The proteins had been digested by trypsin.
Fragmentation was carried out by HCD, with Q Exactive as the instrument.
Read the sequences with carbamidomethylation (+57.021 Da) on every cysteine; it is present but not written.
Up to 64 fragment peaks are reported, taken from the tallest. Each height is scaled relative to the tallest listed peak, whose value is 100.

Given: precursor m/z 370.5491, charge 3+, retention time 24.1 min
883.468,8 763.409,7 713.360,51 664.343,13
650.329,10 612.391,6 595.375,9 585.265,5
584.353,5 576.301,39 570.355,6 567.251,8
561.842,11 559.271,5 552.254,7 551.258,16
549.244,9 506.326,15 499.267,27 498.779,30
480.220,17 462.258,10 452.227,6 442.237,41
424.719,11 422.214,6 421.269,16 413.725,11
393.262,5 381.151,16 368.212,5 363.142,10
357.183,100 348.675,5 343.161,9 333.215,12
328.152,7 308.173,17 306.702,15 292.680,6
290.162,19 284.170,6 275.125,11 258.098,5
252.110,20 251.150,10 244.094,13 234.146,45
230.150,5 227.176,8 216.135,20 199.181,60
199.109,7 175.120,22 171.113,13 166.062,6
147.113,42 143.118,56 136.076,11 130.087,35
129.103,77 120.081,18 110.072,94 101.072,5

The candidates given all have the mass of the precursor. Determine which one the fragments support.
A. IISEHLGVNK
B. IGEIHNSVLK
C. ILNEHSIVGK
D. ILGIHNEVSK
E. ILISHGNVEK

D (ILGIHNEVSK). Tally of matched b and y ions: 5 for A, 4 for B, 5 for C, 12 for D and 6 for E.

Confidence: very strong, 99%
Ions assigned: immonium H at 110.072, y1-H2O at 129.103, y1-NH3 at 130.087, int LG-CO at 143.118, y1 at 147.113, int LG at 171.113, a2 at 199.181, y2-H2O at 216.135, b2 at 227.176, y2 at 234.146, int NE at 244.094, int IH at 251.150, int HN at 252.110, int GIH at 308.173, y3 at 333.215, int NEV at 343.161, y6-NH3^2 at 348.675, y6^2 at 357.183, int HNE-H2O at 363.142, int HNE at 381.151, y7^2 at 413.725, int GIHN at 422.214, y8^2 at 442.237, y4 at 462.258, int HNEV at 480.220, y9^2 at 498.779, y5-NH3 at 559.271, y5 at 576.301, y6 at 713.360, y8 at 883.468